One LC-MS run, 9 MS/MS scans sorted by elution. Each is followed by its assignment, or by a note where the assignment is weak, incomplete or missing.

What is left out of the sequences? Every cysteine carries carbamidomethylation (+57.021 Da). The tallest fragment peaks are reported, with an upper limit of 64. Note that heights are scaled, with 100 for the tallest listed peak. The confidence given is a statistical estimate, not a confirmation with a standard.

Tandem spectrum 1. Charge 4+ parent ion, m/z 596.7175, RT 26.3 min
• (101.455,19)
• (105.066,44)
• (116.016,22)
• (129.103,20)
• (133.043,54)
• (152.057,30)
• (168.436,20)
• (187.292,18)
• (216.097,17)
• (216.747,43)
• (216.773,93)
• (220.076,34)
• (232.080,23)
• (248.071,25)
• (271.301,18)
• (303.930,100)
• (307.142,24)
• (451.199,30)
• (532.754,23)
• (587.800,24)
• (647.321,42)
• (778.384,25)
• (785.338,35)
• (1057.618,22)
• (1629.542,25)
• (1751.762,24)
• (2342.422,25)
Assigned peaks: none made
Suggested sequence: no reliable match

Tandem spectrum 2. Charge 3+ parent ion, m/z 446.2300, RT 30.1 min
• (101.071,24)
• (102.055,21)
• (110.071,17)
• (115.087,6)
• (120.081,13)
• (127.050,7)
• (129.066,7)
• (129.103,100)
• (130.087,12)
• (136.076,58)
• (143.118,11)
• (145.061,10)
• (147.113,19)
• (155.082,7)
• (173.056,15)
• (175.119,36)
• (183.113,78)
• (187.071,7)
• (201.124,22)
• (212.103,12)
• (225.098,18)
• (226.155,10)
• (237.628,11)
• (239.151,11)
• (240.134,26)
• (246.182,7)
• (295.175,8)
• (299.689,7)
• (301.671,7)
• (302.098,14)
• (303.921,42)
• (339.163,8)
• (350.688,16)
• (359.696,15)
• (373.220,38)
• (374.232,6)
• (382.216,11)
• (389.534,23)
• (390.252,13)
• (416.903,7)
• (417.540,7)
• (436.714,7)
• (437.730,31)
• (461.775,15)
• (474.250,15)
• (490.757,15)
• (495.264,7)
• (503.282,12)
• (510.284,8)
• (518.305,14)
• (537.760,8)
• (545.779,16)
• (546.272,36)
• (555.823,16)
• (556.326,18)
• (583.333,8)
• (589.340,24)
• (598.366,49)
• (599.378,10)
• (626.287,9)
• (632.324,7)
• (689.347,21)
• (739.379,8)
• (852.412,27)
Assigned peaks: 147.113 -> y1 | 246.182 -> y2 | 503.282 -> y4 | 632.324 -> y5 | 689.347 -> y6 | 852.412 -> y7 | 490.757 -> y8^2 | 129.103 -> y1-H2O | 130.087 -> y1-NH3 | 545.779 -> y9-H2O^2 | 546.272 -> y9-NH3^2 | 339.163 -> b3-H2O | 102.055 -> a1 | 201.124 -> a2 | 101.071 -> imm. Q | 136.076 -> imm. Y
Suggested sequence: EVQKYGEEQVK (0.98)
Modifications: none; Molecular formula: C58H93N15O21; Matched intensity: 35%; Species: Mus musculus; Order not fixed by the main ion series: E1-Q3, E8-Q9

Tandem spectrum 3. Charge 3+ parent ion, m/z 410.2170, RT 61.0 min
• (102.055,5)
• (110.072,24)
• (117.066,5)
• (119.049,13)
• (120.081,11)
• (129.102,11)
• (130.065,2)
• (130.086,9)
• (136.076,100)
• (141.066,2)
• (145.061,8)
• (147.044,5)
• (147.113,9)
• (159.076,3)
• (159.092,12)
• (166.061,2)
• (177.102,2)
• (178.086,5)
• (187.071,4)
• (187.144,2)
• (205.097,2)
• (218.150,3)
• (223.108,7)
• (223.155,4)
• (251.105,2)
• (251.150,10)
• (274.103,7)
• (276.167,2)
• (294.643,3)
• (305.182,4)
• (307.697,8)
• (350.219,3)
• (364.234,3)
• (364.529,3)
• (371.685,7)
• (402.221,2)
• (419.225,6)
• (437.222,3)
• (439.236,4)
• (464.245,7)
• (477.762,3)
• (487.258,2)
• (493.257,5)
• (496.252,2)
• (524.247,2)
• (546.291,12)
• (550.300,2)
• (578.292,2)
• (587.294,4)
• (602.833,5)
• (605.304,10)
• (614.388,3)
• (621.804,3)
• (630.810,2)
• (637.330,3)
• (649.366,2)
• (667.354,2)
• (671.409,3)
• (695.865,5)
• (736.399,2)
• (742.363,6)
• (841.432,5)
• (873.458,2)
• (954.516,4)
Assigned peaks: none made
Suggested sequence: unknown
Seems to contain ions of: YSGELHLVHWNSAK (4+, m/z 410.96): 147.113 -> y1 | 218.150 -> y2 | 305.182 -> y3 | 419.225 -> y4 | 605.304 -> y5 | 742.363 -> y6 | 841.432 -> y7 | 954.516 -> y8

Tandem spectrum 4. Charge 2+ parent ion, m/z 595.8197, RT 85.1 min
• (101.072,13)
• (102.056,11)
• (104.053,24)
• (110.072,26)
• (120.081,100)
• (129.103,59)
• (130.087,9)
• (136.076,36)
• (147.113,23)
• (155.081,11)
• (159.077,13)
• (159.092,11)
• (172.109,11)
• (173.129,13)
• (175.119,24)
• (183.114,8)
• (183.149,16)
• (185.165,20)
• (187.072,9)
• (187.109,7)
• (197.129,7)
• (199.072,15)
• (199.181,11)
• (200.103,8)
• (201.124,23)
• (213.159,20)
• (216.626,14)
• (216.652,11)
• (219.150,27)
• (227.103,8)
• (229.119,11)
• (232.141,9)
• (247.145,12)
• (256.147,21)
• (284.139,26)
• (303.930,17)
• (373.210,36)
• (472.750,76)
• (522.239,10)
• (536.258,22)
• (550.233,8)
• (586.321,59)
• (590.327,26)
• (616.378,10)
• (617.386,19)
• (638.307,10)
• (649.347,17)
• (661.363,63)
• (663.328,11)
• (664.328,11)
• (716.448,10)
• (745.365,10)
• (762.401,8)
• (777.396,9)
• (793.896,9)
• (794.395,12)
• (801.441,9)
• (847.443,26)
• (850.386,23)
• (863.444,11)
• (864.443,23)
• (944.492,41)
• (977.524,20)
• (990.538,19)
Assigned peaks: 175.119 -> y1 | 590.327 -> y5 | 661.363 -> y6 | 847.443 -> y7 | 944.492 -> y8 | 472.750 -> y8^2 | 247.145 -> b2 | 219.150 -> a2 | 101.072 -> imm. Q | 120.081 -> imm. F | 159.092 -> imm. W
Suggested sequence: VFPWASSLQR (0.85) / none of these (0.15)
Modifications: none; Molecular formula: C56H83N15O14; Matched intensity: 32%; Species: Mus musculus; Order not fixed by the main ion series: V1-F2, S6-Q9

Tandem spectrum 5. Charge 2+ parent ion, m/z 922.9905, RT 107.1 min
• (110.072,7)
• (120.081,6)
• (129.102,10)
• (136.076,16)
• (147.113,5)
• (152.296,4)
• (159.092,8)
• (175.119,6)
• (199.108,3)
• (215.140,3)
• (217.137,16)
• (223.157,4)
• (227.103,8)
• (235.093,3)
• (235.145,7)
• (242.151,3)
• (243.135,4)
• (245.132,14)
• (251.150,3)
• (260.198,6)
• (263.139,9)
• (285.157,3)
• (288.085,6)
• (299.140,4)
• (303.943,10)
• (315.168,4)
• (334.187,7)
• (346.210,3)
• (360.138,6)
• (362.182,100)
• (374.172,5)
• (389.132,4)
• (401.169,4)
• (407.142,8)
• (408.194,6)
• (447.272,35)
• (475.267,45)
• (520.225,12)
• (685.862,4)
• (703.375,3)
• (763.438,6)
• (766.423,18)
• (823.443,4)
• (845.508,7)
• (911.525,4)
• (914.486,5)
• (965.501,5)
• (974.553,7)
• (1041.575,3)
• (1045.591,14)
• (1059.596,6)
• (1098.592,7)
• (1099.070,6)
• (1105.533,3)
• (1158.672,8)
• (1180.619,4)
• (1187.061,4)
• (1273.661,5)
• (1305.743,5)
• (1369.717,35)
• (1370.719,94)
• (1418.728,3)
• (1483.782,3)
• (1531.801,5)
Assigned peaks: none made
Suggested sequence: unknown

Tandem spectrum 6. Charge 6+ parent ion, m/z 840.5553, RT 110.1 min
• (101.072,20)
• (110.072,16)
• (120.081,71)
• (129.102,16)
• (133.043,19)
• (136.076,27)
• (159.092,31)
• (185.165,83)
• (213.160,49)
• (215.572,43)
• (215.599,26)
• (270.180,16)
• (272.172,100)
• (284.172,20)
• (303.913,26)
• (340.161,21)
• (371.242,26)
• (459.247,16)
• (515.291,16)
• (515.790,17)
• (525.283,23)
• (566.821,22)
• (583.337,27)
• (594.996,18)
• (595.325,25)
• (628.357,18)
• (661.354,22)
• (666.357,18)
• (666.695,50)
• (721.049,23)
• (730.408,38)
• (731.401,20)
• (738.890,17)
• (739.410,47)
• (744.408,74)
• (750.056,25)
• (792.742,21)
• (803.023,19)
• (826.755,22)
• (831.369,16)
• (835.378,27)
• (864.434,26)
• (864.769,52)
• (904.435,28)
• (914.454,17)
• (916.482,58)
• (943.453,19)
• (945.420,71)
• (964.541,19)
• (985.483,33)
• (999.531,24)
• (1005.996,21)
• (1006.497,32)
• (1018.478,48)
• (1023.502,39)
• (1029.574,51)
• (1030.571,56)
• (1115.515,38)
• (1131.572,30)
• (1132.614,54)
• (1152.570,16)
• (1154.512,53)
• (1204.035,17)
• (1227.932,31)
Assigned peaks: none made
Suggested sequence: no reliable match

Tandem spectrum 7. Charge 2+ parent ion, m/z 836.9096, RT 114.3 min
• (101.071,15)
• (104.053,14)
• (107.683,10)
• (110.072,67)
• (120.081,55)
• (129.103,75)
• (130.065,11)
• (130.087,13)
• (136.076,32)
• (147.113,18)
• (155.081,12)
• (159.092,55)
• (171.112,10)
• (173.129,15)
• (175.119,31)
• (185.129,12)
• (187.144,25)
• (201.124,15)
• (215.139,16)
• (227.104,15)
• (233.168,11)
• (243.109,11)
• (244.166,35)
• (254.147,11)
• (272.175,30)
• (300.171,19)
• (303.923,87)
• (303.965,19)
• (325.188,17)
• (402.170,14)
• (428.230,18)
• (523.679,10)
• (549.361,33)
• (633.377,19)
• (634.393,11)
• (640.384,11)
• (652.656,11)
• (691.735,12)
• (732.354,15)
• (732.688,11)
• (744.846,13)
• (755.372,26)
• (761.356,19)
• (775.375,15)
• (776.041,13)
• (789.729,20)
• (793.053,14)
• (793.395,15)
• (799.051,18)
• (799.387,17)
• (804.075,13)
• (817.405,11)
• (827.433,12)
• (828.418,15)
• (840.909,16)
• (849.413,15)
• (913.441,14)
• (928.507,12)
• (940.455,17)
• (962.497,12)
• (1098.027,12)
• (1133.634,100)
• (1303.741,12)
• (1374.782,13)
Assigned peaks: none made
Suggested sequence: unidentified

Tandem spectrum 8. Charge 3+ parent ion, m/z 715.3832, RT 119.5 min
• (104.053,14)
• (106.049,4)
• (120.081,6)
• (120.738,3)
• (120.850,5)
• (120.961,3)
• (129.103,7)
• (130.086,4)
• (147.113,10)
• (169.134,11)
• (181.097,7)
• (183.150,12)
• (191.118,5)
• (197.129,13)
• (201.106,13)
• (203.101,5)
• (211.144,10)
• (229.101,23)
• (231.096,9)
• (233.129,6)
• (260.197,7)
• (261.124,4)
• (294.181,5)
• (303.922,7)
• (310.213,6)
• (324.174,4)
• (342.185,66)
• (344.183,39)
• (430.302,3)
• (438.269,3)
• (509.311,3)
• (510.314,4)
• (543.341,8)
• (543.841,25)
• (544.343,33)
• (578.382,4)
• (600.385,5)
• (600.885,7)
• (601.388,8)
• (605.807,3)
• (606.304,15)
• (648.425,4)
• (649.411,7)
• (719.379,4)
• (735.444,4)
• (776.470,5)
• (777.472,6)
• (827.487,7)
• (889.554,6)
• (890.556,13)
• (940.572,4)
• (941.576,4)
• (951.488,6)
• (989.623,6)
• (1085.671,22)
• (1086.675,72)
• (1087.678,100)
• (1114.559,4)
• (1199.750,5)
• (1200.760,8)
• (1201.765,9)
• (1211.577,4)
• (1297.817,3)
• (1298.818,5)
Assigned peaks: none made
Suggested sequence: no reliable match
Seems to contain ions of: MPIPVIQAFGILK (2+, m/z 713.93): 147.113 -> y1 | 229.101 -> b2 | 260.197 -> y2 | 342.185 -> b3 | 430.302 -> y4 | 776.470 -> y7 | 889.554 -> y8 | 1085.671 -> y10

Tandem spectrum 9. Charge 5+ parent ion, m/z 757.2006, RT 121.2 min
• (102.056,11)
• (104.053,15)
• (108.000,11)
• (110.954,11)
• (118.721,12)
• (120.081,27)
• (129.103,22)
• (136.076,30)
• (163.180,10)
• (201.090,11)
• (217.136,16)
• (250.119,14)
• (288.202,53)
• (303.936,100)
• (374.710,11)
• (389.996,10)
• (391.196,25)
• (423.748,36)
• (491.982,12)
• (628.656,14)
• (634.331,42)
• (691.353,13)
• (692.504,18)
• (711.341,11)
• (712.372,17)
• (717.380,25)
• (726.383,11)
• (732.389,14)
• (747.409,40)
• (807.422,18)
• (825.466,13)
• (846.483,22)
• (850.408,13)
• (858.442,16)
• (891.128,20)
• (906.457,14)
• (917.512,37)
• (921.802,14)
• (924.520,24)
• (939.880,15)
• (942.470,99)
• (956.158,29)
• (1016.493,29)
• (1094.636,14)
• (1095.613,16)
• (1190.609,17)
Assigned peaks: none made
Suggested sequence: no reliable match
Seems to contain ions of: RSGVAYIVAPSGSTADKVVIEACDELGIVLAHTDLR (5+, m/z 757.40): 288.202 -> y2 | 634.331 -> b6 | 712.372 -> y6 | 846.483 -> b8 | 924.520 -> y8 | 1094.636 -> y10

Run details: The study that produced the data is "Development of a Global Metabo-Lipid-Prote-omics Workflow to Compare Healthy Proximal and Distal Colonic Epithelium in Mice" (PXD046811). Taxonomy: Mus musculus. Recorded for this sample: genotype: wild type; health: healthy. The digest was prepared with trypsin. Instrument used: Q Exactive HF-X. Fragmentation used: HCD.